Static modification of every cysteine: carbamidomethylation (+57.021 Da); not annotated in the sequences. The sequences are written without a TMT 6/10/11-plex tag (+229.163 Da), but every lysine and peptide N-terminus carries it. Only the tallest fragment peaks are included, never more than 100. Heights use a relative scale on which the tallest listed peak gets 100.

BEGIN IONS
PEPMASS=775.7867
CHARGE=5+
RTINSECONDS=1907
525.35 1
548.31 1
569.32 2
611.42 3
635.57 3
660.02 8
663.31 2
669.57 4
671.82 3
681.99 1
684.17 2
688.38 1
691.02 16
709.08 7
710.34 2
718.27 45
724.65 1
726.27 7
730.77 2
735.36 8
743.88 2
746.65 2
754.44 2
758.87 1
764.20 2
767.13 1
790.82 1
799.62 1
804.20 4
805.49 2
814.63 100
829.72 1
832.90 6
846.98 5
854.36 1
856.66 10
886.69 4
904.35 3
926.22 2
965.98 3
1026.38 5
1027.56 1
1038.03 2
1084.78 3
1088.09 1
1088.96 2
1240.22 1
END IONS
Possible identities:
#1 RRPHKEEEEEAYYPPAPPPYSETDSQASR	90%
Mods: only the fixed ones; Protein match: Lipolysis-stimulated lipoprotein receptor (LSR, Q86X29); Taxon: Homo sapiens
Peak identities: 814.63 b16³⁺ | 718.27 y13²⁺ | 669.57 y12²⁺ | 611.42 a3

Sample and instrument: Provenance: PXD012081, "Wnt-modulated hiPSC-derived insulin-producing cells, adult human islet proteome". Material from Homo sapiens was analysed. Conditions of this sample: run type: fraction series; material: hiPSC-derived pancreatic endocrine cells and adult pancreatic islets (mixed in TMT pool); extract: basic pH reversed-phase peptide fraction. Peptides were produced with trypsin as the protease. Spectra were acquired by CID fragmentation; the instrument was Orbitrap Fusion. The fragment scans are low resolution (about ±0.5 m/z).